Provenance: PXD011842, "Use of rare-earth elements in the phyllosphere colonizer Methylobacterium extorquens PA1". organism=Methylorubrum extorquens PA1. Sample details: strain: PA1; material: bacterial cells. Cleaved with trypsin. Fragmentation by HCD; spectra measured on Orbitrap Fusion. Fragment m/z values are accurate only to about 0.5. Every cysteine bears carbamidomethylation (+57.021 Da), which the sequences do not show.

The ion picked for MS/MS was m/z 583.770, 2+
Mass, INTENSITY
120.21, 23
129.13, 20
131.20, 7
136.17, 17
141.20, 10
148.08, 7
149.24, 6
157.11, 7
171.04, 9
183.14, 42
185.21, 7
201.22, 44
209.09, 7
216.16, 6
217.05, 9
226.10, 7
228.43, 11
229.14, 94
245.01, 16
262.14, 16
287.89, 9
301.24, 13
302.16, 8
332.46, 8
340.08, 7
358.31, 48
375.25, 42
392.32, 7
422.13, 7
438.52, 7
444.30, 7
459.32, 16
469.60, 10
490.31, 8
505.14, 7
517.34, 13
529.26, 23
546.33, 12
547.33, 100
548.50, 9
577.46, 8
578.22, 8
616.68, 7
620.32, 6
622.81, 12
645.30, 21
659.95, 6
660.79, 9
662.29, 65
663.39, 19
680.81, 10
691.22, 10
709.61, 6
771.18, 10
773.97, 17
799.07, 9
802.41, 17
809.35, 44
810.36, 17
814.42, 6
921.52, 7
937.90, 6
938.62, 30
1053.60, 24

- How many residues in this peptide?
  10 residues in total.

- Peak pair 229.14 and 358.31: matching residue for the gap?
  It works out to 129.17, which fits glutamate (E) (residue mass 129.04).

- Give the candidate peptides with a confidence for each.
  #1 LDEFDGDISR 0.99

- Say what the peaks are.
  m/z 547.33: y_5
m/z 229.14: b_2
m/z 662.29: y_6
m/z 358.31: b_3
m/z 201.22: a_2
m/z 809.35: y_7
m/z 375.25: y_3
m/z 938.62: y_8
m/z 1053.60: y_9
m/z 529.26: y_5-H2O
m/z 120.21: immonium F
m/z 645.30: y_6-NH3
m/z 663.39: y_6 M+1
m/z 810.36: y_7 M+1
m/z 262.14: y_2
m/z 548.50: y_5 M+1
m/z 490.31: y_4
m/z 157.11: y_1-H2O
m/z 921.52: y_8-NH3
m/z 340.08: b_3-H2O
m/z 505.14: b_4
m/z 620.32: b_5

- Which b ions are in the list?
  b2, b3, b4 and b5.

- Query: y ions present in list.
  y2, y3, y4, y5, y6, y7, y8 and y9.

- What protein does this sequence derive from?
  PrkA family serine protein kinase (BK022_07615, A0A1S1P685), residues 190 to 199.

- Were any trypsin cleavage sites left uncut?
  None present.